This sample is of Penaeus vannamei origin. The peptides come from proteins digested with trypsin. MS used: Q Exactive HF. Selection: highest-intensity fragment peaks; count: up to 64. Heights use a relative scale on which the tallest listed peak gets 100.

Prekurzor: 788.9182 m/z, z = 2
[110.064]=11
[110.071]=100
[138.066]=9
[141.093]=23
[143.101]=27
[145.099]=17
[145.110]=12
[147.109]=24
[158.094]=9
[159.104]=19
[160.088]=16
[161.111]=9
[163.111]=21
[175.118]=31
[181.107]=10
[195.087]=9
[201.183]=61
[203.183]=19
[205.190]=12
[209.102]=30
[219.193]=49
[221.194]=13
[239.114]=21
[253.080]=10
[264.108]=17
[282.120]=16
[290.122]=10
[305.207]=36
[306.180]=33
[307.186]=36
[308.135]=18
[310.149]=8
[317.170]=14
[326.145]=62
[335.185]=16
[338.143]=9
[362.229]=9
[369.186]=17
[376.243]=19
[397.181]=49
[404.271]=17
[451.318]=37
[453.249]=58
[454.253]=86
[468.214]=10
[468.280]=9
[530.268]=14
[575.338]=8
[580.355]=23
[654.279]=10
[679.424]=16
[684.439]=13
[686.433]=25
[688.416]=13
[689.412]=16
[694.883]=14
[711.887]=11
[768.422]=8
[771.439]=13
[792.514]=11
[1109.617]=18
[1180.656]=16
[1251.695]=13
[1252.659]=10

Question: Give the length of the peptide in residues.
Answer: A total of 12 residues.

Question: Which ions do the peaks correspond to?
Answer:
ion	m/z
imm. H	110.071
b3-18	308.135
int THA	310.149
b3	326.145
a4	369.186
b4	397.181
y1	451.318
b5	468.214
y2	580.355
b7	654.279
y3	679.424
y10(2+)	694.883
y4	792.514
y7	1109.617
y8	1180.656
y9	1251.695

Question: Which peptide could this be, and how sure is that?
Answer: STHAAGEMLVEK[iTRAQ8plex] (very high, 99%)

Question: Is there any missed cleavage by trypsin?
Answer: Count: 0.

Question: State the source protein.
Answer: Spectrin alpha chain (C7M84_018870, A0A3R7LUE4), residues 423 to 434.